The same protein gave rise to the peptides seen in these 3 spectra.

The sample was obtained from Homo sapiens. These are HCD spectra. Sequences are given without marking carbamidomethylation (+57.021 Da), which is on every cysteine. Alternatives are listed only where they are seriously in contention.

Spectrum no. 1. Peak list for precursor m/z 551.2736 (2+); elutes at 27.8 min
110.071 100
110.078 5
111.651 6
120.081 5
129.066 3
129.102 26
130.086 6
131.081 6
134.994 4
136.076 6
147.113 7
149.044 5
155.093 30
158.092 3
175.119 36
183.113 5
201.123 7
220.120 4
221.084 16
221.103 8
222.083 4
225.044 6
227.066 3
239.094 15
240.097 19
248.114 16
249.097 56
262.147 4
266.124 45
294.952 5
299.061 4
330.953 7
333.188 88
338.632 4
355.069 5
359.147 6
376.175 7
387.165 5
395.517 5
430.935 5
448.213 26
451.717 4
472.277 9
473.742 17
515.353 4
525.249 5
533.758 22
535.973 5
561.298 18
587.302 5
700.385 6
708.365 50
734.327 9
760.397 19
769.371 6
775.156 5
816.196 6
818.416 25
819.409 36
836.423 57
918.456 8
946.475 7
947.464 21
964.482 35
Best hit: HQQFLDASR
Estimated confidence: 99%
Fragment annotation:
110.071 100 imm. H
110.078 5 ?
111.651 6 ?
120.081 5 imm. F
129.066 3 ?
129.102 26 ?
130.086 6 ?
131.081 6 ?
134.994 4 ?
136.076 6 ?
147.113 7 ?
149.044 5 ?
155.093 30 ?
158.092 3 y1-17
175.119 36 y1
183.113 5 ?
201.123 7 ?
220.120 4 ?
221.084 16 ?
221.103 8 ?
222.083 4 ?
225.044 6 ?
227.066 3 ?
239.094 15 ?
240.097 19 ?
248.114 16 b2-18
249.097 56 b2-17
262.147 4 y2
266.124 45 b2
294.952 5 ?
299.061 4 ?
330.953 7 ?
333.188 88 y3
338.632 4 ?
355.069 5 ?
359.147 6 ?
376.175 7 b3-18
387.165 5 ?
395.517 5 ?
430.935 5 ?
448.213 26 y4
451.717 4 ?
472.277 9 ?
473.742 17 y8-18(2+)
515.353 4 ?
525.249 5 ?
533.758 22 ?
535.973 5 ?
561.298 18 y5
587.302 5 ?
700.385 6 ?
708.365 50 y6
734.327 9 ?
760.397 19 ?
769.371 6 ?
775.156 5 ?
816.196 6 ?
818.416 25 y7-18
819.409 36 ?
836.423 57 y7
918.456 8 ?
946.475 7 y8-18
947.464 21 y8-17
964.482 35 y8

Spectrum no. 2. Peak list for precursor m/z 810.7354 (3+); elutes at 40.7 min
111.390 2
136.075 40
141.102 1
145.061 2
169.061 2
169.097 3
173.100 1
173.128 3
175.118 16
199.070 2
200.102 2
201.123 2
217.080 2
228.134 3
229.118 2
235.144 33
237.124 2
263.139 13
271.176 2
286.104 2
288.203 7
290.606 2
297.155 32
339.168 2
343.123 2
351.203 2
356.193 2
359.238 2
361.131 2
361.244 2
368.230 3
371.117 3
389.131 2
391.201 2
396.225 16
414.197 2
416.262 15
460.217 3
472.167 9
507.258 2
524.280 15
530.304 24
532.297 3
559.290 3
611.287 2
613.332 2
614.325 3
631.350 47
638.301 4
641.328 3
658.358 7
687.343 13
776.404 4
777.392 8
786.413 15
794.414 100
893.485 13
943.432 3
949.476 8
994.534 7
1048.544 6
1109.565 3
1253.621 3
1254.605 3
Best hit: VYPAQVQYVEGSDTVYTNGAIR
Estimated confidence: 99%
Fragment annotation:
111.390 2 ?
136.075 40 imm. Y
141.102 1 internal-PA-28
145.061 2 internal-GS
169.061 2 ?
169.097 3 internal-PA
173.100 1 ?
173.128 3 internal-TV-28
175.118 16 y1
199.070 2 internal-DT-18
200.102 2 internal-AQ
201.123 2 internal-TV
217.080 2 internal-DT
228.134 3 internal-QV
229.118 2 internal-VE
235.144 33 a2
237.124 2 ?
263.139 13 b2
271.176 2 y2-17
286.104 2 ?
288.203 7 y2
290.606 2 ?
297.155 32 internal-PAQ
339.168 2 ?
343.123 2 ?
351.203 2 ?
356.193 2 internal-QVQ
359.238 2 y3
361.131 2 ?
361.244 2 ?
368.230 3 ?
371.117 3 ?
389.131 2 internal-EGSD
391.201 2 ?
396.225 16 internal-PAQV
414.197 2 ?
416.262 15 y4
460.217 3 internal-YPAQ
472.167 9 ?
507.258 2 ?
524.280 15 internal-PAQVQ
530.304 24 y5
532.297 3 ?
559.290 3 b5
611.287 2 ?
613.332 2 ?
614.325 3 y6-17
631.350 47 y6
638.301 4 ?
641.328 3 b6-17
658.358 7 b6
687.343 13 internal-PAQVQY
776.404 4 y7-18
777.392 8 y7-17
786.413 15 b7
794.414 100 y7
893.485 13 y8
943.432 3 ?
949.476 8 b8
994.534 7 y9
1048.544 6 b9
1109.565 3 y10
1253.621 3 y12
1254.605 3 ?

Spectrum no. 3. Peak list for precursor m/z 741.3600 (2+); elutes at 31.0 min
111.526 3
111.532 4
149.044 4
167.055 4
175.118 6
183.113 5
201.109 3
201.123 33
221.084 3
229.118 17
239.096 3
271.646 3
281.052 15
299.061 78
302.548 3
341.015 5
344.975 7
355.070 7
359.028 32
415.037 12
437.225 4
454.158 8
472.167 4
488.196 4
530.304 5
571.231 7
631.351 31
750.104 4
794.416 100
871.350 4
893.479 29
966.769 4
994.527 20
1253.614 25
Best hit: VEGSDTVYTNGAIR
Estimated confidence: 90%
Fragment annotation:
111.526 3 ?
111.532 4 ?
149.044 4 ?
167.055 4 ?
175.118 6 y1
183.113 5 ?
201.109 3 ?
201.123 33 a2
221.084 3 ?
229.118 17 b2
239.096 3 ?
271.646 3 ?
281.052 15 ?
299.061 78 ?
302.548 3 ?
341.015 5 ?
344.975 7 ?
355.070 7 ?
359.028 32 ?
415.037 12 ?
437.225 4 ?
454.158 8 ?
472.167 4 ?
488.196 4 b5
530.304 5 y5
571.231 7 b6-18
631.351 31 y6
750.104 4 ?
794.416 100 y7
871.350 4 ?
893.479 29 y8
966.769 4 ?
994.527 20 y9
1253.614 25 y12

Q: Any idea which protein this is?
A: Transcription factor RFX3 (RFX3, P48380).

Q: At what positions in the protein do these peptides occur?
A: VYPAQVQYVEGSDTVYTNGAIR (52-73), VEGSDTVYTNGAIR (60-73), HQQFLDASR (320-328).

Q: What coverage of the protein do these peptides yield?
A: Of the 749 residues in the protein, the peptides cover 31, or 4%.